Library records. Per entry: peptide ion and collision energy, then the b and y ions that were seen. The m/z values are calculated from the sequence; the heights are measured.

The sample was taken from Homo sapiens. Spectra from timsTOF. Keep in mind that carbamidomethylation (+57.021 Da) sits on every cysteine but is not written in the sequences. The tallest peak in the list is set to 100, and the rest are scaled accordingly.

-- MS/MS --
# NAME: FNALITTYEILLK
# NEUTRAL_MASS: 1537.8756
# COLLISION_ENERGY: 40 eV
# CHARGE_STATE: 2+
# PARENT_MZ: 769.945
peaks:
262.119[78] b2,333.156[93] b3,446.240[78] b4,615.408[29] y5,
778.471[87] y6,879.519[70] y7,980.566[100] y8,1053.525[10] b9,
1093.650[76] y9,1206.734[57] y10

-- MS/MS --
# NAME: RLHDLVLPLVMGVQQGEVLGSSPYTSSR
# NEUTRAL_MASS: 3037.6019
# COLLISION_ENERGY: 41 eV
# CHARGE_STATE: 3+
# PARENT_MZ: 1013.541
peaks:
349.183[44] y3,529.329[89] b9 2+,577.296[64] y11 2+,578.864[49] b10 2+,
644.384[44] b11 2+,672.895[82] b12 2+,710.347[86] y6,722.429[64] b13 2+,
734.431[28] b6,786.458[40] b14 2+,797.379[36] y7,798.387[41] y15 2+,
847.515[50] b7,847.921[26] y16 2+,850.487[27] b15 2+,876.432[51] y17 2+,
884.411[52] y8,941.432[48] y9,941.952[40] y18 2+,943.519[45] b17 2+,
991.486[44] y19 2+,993.054[65] b18 2+,1049.596[62] b19 2+,1054.516[72] y10,
1057.652[41] b9,1078.106[100] b20 2+,1096.554[39] y21 2+,1121.622[39] b21 2+,
1153.096[58] y22 2+,1153.585[37] y11,1165.138[29] b22 2+,1282.627[14] y12,
1287.761[16] b11,1295.197[38] b24 2+,1339.649[47] y13,1344.782[17] b12,
1467.707[31] y14

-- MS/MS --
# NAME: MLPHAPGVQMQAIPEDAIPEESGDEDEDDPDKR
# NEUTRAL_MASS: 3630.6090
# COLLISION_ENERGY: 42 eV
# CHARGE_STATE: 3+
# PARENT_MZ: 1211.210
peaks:
303.214[45] y2,515.294[50] y4,550.281[55] b5,630.321[26] y5,
689.274[100] y12 2+,950.476[45] b18 2+,1129.464[28] y20 2+,1257.586[53] b24 2+,
1322.107[8] b25 2+,1374.702[37] b13,1501.655[68] b28 2+

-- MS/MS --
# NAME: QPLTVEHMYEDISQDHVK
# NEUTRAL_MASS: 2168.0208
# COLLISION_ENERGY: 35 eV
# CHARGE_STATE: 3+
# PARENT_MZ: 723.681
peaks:
313.666[47] y5 2+,339.203[35] b3,413.725[47] y7 2+,626.326[65] y5,
672.300[41] b11 2+,713.358[80] y6,751.341[38] y12 2+,815.862[44] y13 2+,
826.442[17] y7,836.388[33] b14 2+,865.396[51] y14 2+,915.920[100] y15 2+,
936.461[24] b8,941.469[43] y8,972.462[52] y16 2+,1020.988[22] y17 2+,
1070.511[51] y9,1233.575[16] y10

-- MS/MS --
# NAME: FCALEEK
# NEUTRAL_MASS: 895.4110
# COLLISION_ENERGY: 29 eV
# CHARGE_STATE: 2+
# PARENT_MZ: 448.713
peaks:
276.155[47] y2,308.106[28] b2,379.143[39] b3,405.198[45] y3,
492.228[18] b4,518.282[67] y4,589.319[100] y5,621.270[23] b5,
749.350[56] y6

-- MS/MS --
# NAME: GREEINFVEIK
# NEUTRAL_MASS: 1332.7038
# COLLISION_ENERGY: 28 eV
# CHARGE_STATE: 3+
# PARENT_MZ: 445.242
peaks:
260.197[22] y2,343.172[54] b3,389.239[28] y3,423.709[46] b7 2+,
472.215[100] b4,488.308[51] y4,585.299[22] b5,635.376[27] y5,
699.342[32] b6,749.419[24] y6,846.410[9] b7

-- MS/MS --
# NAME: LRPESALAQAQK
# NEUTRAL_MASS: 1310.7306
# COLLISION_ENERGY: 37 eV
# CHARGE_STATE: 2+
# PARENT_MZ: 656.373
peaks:
270.192[30] b2,275.171[21] y2,346.208[38] y3,367.245[17] b3,
474.267[76] y4,496.288[14] b4,545.304[19] y5,583.320[22] b5,
654.357[67] b6,658.388[12] y6,729.425[38] y7,767.441[86] b7,
816.457[38] y8,838.478[100] b8,945.500[14] y9,966.537[69] b9,
1037.574[40] b10,1042.553[27] y10,1165.632[13] b11

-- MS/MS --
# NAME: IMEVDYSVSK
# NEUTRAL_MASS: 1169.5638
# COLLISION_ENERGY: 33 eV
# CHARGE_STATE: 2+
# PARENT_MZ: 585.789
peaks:
234.145[93] y2,245.132[11] b2,333.213[47] y3,374.174[32] b3,
420.245[100] y4,583.309[68] y5,588.270[37] b5,698.336[78] y6,
797.404[39] y7,926.447[76] y8,1057.487[49] y9

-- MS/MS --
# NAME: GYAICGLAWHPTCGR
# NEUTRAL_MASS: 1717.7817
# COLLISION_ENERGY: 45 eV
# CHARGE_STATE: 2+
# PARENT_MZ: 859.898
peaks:
292.129[99] b3,405.213[57] b4,493.219[83] y4,565.244[19] b5,
590.271[100] y5,622.265[24] b6,727.330[28] y6,735.349[31] b7,
806.387[9] b8,913.410[48] y7,984.447[42] y8,992.466[39] b9,
1097.531[45] y9,1129.525[38] b10,1154.552[17] y10,1314.583[31] y11